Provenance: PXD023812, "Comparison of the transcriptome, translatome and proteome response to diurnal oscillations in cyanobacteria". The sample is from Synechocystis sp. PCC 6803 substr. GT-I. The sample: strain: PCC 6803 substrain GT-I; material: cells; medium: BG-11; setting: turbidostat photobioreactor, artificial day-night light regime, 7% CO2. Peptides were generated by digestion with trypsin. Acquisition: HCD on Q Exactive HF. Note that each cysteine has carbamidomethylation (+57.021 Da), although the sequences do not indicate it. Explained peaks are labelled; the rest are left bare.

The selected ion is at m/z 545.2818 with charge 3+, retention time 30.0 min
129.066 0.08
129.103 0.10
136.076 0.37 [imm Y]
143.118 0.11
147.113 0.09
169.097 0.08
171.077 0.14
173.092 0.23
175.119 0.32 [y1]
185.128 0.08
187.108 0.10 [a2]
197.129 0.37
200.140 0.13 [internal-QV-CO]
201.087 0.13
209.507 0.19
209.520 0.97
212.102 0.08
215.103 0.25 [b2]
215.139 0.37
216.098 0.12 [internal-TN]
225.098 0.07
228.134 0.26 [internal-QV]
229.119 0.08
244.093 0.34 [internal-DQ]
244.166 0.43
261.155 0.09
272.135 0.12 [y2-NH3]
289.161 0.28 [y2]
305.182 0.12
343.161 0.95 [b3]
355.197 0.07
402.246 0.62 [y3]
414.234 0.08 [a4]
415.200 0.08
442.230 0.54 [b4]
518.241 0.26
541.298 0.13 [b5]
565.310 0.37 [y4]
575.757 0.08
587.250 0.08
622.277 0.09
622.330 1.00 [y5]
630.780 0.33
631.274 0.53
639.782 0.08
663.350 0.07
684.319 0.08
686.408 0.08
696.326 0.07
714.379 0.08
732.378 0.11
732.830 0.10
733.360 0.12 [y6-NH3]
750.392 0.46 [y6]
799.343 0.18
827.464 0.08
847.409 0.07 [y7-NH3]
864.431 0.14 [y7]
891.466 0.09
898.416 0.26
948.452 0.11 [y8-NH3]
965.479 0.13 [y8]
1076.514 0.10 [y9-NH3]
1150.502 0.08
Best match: VDQVVQTNQGYINR
Confidence: 99%
Calculated mass: 1632.8220 Da
Explained intensity: 52%
Backbone bonds with an ion: 12 of 13
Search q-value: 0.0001
Protein's organism: Synechocystis sp.
Order taken from the database: V1-D2